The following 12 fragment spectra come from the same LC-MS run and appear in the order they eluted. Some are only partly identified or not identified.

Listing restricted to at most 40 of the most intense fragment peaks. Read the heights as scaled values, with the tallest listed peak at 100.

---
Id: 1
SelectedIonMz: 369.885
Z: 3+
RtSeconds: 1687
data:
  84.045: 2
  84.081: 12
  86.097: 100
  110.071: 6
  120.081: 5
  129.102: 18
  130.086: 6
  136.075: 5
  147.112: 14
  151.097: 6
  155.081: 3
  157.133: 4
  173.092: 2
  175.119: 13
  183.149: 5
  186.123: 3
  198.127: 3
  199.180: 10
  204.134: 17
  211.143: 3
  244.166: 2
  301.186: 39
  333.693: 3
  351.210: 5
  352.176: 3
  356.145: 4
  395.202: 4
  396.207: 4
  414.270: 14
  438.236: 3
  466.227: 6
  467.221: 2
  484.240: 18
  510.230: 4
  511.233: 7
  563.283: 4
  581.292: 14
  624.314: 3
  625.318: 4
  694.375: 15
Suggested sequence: KPE(me)DPILPGK, probability 0.75; or KPED(me)PILPGK, probability 0.10
Fragment ions for the first candidate: y1+ 147.112 | y2+ 204.134 | y3+ 301.186 | y3++ 151.097 | y4+ 414.270 | b4+ 484.240 | b5+ 581.292 | b6+ 694.375 | y1-H2O+ 129.102 | y1-NH3+ 130.086 | y2-H2O+ 186.123 | b4-H2O+ 466.227 | b5-H2O+ 563.283 | internal PG 155.081 | internal PI-CO 183.149 | internal PI 211.143 | internal PE(me)D 356.145 | K-NH3 immonium 84.081 | L/I immonium 86.097

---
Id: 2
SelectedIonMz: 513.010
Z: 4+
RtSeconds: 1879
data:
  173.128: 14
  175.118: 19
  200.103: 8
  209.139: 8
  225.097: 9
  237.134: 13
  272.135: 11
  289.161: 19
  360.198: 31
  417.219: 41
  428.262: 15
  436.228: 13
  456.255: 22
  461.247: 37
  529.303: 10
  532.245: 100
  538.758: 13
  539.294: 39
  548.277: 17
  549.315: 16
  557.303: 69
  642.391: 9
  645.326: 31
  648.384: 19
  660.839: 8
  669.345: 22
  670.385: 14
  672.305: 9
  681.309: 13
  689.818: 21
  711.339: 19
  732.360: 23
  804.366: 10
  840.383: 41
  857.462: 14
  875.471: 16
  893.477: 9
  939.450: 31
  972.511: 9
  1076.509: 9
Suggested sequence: ERGITINTSHVEYSTANR at M+1, probability 0.99
Explained intensity: 60%
Bond coverage: 12 of 17
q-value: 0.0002
Fragment ions: y1+ 175.118 | y2+ 289.161 | y3+ 360.198 | y4+ 461.247 | y5+ 548.277 | y6+ 711.339 | y7+ 840.383 | y8+ 939.450 | y9+ 1076.509 | y9++ 538.758 | y12++ 689.818 | b4+ 456.255 | b5+ 557.303 | b6+ 670.385 | b9+ 972.511 | b12++ 669.345 | y2-NH3+ 272.135 | y12-NH3++ 681.309 | b5-H2O+ 539.294 | a4+ 428.262 | a6+ 642.391 | internal HV-CO 209.139 | internal SH 225.097 | internal HV 237.134

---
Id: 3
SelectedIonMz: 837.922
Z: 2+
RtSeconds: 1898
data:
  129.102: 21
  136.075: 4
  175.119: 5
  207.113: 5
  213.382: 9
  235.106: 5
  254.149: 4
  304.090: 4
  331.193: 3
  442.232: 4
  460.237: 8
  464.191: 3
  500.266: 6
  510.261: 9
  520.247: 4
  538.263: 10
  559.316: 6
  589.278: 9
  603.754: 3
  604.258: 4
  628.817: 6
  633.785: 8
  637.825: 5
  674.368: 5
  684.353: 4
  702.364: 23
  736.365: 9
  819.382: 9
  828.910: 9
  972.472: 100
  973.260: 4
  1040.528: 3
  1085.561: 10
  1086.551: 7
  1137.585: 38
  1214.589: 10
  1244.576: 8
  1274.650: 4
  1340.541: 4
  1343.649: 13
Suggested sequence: TTKEEIPNSDELAAR at M+1, probability 0.99
Explained intensity: 57%
Bond coverage: 8 of 14
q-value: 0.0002
Fragment ions: y1+ 175.119 | y5+ 559.316 | y9+ 972.472 | y10+ 1085.561 | y11+ 1214.589 | y12+ 1343.649 | y13++ 736.365 | b3+ 331.193 | b4+ 460.237 | b5+ 589.278 | b6+ 702.364 | b11+ 1244.576 | b4-H2O+ 442.232 | b6-H2O+ 684.353 | a6+ 674.368 | precursor-NH3++ 828.910 | internal KEEI 500.266

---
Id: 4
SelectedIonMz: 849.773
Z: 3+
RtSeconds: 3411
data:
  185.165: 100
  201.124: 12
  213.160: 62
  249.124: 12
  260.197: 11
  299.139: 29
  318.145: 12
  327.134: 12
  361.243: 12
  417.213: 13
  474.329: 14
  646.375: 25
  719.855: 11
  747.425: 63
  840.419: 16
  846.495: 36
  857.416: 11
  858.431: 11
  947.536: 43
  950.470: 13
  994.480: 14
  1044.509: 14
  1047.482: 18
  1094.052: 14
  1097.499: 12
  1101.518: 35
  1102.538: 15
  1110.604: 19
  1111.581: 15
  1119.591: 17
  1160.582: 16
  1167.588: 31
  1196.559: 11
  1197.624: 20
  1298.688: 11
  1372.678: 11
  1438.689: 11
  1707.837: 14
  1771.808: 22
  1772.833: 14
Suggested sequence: LVFTSVKPM(ox)NDTSYTVTGDLTIK at M+1, probability 0.99
Explained intensity: 60%
Bond coverage: 13 of 22
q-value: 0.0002
Fragment ions: y2+ 260.197 | y3+ 361.243 | y4+ 474.329 | y6+ 646.375 | y7+ 747.425 | y8+ 846.495 | y9+ 947.536 | y10+ 1110.604 | y11+ 1197.624 | y12+ 1298.688 | y17++ 950.470 | y20++ 1094.052 | y21++ 1167.588 | b2+ 213.160 | y16-CH4SO+ 1707.837 | a2+ 185.165 | internal TV 201.124 | internal FT 249.124

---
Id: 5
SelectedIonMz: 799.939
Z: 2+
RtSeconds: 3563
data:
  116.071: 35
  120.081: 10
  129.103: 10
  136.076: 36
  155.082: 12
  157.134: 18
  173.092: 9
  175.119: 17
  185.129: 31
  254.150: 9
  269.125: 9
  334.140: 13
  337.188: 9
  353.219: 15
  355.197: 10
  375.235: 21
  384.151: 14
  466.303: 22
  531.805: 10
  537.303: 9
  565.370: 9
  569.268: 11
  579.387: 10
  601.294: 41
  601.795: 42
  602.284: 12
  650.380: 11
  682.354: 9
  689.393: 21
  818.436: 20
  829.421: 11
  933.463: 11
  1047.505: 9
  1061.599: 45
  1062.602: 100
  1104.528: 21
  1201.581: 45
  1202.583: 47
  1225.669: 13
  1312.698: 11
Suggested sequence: IATSYPNTVLNYLK at M+2, probability 0.85
Explained intensity: 33%
Bond coverage: 4 of 13
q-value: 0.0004
Fragment ions: y4+ 537.303 | y5+ 650.380 | y9+ 1061.599 | b2+ 185.129 | y1-H2O+ 129.103 | b4-H2O+ 355.197 | a2+ 157.134 | Y immonium 136.076 | y9+ 13C 1062.602

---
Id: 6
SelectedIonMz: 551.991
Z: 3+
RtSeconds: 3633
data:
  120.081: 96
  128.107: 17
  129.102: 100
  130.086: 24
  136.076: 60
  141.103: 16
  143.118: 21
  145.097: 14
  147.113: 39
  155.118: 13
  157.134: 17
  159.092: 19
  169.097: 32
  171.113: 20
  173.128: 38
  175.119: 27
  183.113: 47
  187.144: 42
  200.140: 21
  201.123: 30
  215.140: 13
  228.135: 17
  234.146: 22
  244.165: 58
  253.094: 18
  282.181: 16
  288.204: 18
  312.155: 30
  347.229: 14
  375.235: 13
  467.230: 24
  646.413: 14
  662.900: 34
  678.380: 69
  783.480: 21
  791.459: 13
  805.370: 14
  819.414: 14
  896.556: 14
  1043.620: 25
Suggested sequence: VTQ(deam)PAIFLHSVILSK, probability 0.85
Explained intensity: 47%
Bond coverage: 8 of 14
Fragment ions: y1+ 147.113 | y2+ 234.146 | y3+ 347.229 | y6+ 646.413 | y8+ 896.556 | y9+ 1043.620 | y12++ 662.900 | b2+ 201.123 | y1-H2O+ 129.102 | y1-NH3+ 130.086 | b2-H2O+ 183.113 | b3-H2O+ 312.155 | a2+ 173.128 | internal PAI 282.181 | F immonium 120.081

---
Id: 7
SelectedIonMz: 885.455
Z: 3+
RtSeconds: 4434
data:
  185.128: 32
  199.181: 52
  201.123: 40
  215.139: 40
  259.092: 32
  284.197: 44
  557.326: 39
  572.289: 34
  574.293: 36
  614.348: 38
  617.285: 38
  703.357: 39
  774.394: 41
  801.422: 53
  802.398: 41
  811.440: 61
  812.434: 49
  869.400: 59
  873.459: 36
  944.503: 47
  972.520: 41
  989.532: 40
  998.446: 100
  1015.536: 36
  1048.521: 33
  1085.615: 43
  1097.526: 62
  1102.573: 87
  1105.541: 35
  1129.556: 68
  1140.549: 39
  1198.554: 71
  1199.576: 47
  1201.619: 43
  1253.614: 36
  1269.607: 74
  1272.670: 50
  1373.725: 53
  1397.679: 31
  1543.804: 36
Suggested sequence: ISDKLGIEKGDVQATVESFMEEVK at M+2, probability 0.90
Explained intensity: 35%
Bond coverage: 10 of 23
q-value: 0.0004
Fragment ions: y7+ 869.400 | y8+ 998.446 | y9+ 1097.526 | y10+ 1198.554 | y11+ 1269.607 | y12+ 1397.679 | y19++ 1048.521 | b2+ 201.123 | b5+ 557.326 | b6+ 614.348 | b23++ 1253.614 | y5-H2O+ 617.285 | internal LGI 284.197

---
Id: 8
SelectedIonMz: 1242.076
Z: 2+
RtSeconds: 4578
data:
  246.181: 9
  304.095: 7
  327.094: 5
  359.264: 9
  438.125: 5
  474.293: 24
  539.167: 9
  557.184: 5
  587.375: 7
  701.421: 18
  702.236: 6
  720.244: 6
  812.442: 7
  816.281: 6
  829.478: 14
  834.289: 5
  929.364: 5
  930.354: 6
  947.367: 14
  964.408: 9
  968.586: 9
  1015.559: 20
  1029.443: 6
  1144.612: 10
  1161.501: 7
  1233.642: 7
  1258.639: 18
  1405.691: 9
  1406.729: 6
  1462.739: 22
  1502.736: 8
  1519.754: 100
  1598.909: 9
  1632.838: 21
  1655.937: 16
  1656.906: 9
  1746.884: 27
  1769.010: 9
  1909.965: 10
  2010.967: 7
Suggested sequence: GNN(deam)GETYNIGGFNEWQNIDLVK, probability 0.60; or GN(deam)NGETYNIGGFNEWQNIDLVK, probability 0.25
Fragment ions for the first candidate: y2+ 246.181 | y3+ 359.264 | y4+ 474.293 | y5+ 587.375 | y6+ 701.421 | y7+ 829.478 | y8+ 1015.559 | y9+ 1144.612 | y10+ 1258.639 | y11+ 1405.691 | y12+ 1462.739 | y13+ 1519.754 | y14+ 1632.838 | y15+ 1746.884 | y16+ 1909.965 | y17+ 2010.967 | b9+ 964.408 | y7-NH3+ 812.442 | y13-NH3+ 1502.736 | b4-NH3+ 327.094 | b6-NH3+ 557.184 | b7-NH3+ 720.244 | b8-NH3+ 834.289 | b9-NH3+ 947.367

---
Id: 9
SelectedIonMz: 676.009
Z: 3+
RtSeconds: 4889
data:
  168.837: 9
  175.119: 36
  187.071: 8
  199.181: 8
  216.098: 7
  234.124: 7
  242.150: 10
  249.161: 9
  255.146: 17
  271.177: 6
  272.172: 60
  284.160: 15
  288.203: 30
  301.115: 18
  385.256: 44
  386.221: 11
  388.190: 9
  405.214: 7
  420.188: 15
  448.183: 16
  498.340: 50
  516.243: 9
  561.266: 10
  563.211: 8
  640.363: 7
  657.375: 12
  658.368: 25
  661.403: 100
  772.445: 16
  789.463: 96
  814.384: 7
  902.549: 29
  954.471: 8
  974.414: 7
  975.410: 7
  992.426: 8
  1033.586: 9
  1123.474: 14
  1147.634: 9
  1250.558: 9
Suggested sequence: ADNFLDTTNMLQYIIPR at M+1, probability 0.99
Explained intensity: 74%
Bond coverage: 13 of 16
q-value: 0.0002
Fragment ions: y1+ 175.119 | y2+ 272.172 | y3+ 385.256 | y4+ 498.340 | y5+ 661.403 | y6+ 789.463 | y7+ 902.549 | y8+ 1033.586 | y9+ 1147.634 | b2+ 187.071 | b3+ 301.115 | b4+ 448.183 | b5+ 561.266 | b9+ 992.426 | b10+ 1123.474 | y2-NH3+ 255.146 | b9-H2O+ 974.414 | b9-NH3+ 975.410 | a4+ 420.188 | internal TN 216.098 | internal LQ 242.150 | internal LQY 405.214

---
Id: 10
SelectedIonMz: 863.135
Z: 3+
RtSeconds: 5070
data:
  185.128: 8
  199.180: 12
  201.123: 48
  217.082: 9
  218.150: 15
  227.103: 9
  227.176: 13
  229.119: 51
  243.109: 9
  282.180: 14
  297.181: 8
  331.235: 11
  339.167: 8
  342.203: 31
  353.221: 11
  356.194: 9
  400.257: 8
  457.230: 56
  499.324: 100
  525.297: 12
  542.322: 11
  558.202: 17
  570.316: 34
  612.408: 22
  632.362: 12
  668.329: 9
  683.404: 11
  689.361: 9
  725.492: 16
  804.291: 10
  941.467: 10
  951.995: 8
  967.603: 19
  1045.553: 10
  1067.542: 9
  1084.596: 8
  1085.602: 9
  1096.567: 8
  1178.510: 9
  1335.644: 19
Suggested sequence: DLLDILPESEDYTINQLIPALAK at M+3, probability 0.99
Explained intensity: 76%
Bond coverage: 11 of 22
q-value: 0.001
Fragment ions: y2+ 218.150 | y3+ 331.235 | y5+ 499.324 | y6+ 612.408 | y7+ 725.492 | y9+ 967.603 | b2+ 229.119 | b3+ 342.203 | b4+ 457.230 | b5+ 570.316 | b6+ 683.404 | a2+ 201.123 | a5+ 542.322 | internal AL 185.128 | internal LL-CO 199.180 | internal ES 217.082 | internal PE 227.103 | internal LL 227.176 | internal NQ 243.109 | internal IPA 282.180 | internal PALA 353.221 | internal INQ 356.194 | internal PESED 558.202

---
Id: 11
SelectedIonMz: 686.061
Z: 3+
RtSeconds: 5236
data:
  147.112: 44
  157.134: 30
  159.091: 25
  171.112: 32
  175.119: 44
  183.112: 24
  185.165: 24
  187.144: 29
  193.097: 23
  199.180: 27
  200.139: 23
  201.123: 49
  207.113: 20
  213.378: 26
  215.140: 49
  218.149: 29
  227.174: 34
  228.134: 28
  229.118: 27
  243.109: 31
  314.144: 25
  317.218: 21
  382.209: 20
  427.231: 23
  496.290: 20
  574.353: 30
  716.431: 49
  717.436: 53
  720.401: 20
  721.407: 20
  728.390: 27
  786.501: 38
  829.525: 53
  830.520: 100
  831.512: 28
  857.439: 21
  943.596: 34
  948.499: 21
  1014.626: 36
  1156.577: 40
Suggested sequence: TAKGEQILEADIVLSAVGIK at M+1, probability 0.90
Explained intensity: 18%
Bond coverage: 7 of 19
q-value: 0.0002
Fragment ions: y1+ 147.112 | y3+ 317.218 | y6+ 574.353 | y8+ 786.501 | y10+ 1014.626 | b7+ 728.390 | b11+ 1156.577

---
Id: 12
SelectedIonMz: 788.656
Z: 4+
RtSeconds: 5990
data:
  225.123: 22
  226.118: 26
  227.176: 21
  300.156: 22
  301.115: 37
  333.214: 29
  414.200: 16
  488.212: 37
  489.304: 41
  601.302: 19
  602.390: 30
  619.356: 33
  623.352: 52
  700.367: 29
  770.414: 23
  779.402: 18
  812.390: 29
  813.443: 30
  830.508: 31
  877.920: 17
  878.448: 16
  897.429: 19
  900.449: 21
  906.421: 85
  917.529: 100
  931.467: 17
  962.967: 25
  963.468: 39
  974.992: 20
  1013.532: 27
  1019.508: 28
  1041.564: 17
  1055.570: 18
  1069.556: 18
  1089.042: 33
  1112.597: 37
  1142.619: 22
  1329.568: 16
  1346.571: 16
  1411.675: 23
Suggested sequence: ELGLPQFDLVILGMGDDGHTASIFPHELK at M+2, probability 0.90
Explained intensity: 49%
Bond coverage: 12 of 28
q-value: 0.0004
Fragment ions: y5+ 623.352 | y6+ 770.414 | y9+ 1041.564 | y10+ 1142.619 | y15++ 812.390 | y16++ 877.920 | y17++ 906.421 | y18++ 962.967 | y19++ 1019.508 | b3+ 300.156 | b8+ 900.449 | b9+ 1013.532 | b10+ 1112.597 | y17-H2O++ 897.429 | b2-H2O+ 225.123 | internal PQFD 488.212 | internal PQFDL 601.302 | internal PQFDLV 700.367 | y18++ 13C 963.468

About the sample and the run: Derived from Maribacter sp. MAR_2009_72. Cells pelleted, bead-beating lysis, short SDS-PAGE run, in-gel trypsin digestion, C18 desalting; EASY-nLC 1200 with self-packed C18 column, 85 min gradient, Q Exactive HF data-dependent top 15 acquisition, label-free quantification. The sample: strain: MAR_2009_72 (DSM 29384); material: cells; medium: HaHa_100V with 0.3 g/L casamino acids; treatment: galactose; dose: 2 g/L; time: harvest at OD600 0.25. Proteins were digested with trypsin. Recorded with HCD fragmentation (instrument: Q Exactive HF).